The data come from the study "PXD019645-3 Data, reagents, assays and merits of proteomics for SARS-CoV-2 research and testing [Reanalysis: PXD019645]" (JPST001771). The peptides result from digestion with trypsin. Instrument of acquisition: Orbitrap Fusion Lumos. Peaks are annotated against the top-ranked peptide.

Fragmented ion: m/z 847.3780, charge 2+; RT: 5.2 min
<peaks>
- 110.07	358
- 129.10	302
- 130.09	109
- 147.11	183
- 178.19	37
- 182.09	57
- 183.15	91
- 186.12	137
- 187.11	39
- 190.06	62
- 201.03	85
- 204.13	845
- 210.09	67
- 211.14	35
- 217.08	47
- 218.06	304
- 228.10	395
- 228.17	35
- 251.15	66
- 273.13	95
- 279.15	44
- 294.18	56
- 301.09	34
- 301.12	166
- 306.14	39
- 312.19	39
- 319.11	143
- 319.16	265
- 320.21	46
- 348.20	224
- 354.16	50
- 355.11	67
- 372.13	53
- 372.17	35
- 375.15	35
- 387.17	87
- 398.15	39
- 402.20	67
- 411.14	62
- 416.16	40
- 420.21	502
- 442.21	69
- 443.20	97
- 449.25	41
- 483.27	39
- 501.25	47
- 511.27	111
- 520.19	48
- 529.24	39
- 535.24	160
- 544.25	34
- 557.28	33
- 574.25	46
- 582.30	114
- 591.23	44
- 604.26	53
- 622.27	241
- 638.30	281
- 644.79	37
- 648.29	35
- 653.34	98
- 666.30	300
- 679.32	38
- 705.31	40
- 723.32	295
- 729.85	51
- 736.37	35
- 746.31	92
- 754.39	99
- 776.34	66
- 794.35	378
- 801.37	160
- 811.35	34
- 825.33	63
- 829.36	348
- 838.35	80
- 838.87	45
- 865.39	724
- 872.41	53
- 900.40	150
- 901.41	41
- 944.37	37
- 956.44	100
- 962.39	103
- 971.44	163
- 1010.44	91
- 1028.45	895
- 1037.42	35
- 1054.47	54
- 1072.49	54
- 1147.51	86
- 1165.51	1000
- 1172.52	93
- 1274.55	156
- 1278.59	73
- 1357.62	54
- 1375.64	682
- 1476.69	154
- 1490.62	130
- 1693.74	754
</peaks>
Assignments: [(147.11, "y1"), (204.13, "y2"), (319.16, "y3"), (420.21, "y4"), (535.24, "y5"), (622.27, "y6"), (723.32, "y7"), (794.35, "y8"), (865.39, "y9"), (1028.45, "y10"), (1165.51, "y11"), (1278.59, "y12"), (1375.64, "y13"), (1476.69, "y14"), (218.06, "b2"), (319.11, "b3"), (416.16, "b4"), (666.30, "b6"), (829.36, "b7"), (900.40, "b8"), (971.44, "b9"), (1072.49, "b10"), (1274.55, "b12"), (1490.62, "b14"), (129.10, "y1-H2O"), (130.09, "y1-NH3"), (186.12, "y2-H2O"), (187.11, "y2-NH3"), (402.20, "y4-H2O"), (604.26, "y6-H2O"), (705.31, "y7-H2O"), (776.34, "y8-H2O"), (1010.44, "y10-H2O"), (1147.51, "y11-H2O"), (574.25, "y11-H2O²⁺"), (679.32, "y13-H2O²⁺"), (729.85, "y14-H2O²⁺"), (301.09, "b3-H2O"), (398.15, "b4-H2O"), (648.29, "b6-H2O"), (811.35, "b7-H2O"), (1054.47, "b10-H2O"), (190.06, "a2"), (638.30, "a6"), (801.37, "a7"), (872.41, "a8"), (1693.74, "parent"), (183.15, "int PL-CO"), (211.14, "int PL"), (217.08, "int DT"), (251.15, "int LH"), (294.18, "int TPL-H2O"), (306.14, "int YAA"), (312.19, "int TPL"), (348.20, "int PLH"), (375.15, "int ATSD"), (443.20, "int HYAA"), (449.25, "int TPLH"), (511.27, "int PLHY"), (582.30, "int PLHYA"), (653.34, "int PLHYAA"), (110.07, "immonium H")]
Peptide matches:
1) GC(cam)TPLHYAATSDTDGK | 0.99
Mods: carbamidomethylation on C2 | Calculated monoisotopic mass: 1692.7413 Da | Intensity explained: 82% | Bond coverage: 14 of 15 | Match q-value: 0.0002 | Observed mass: 1692.741 Da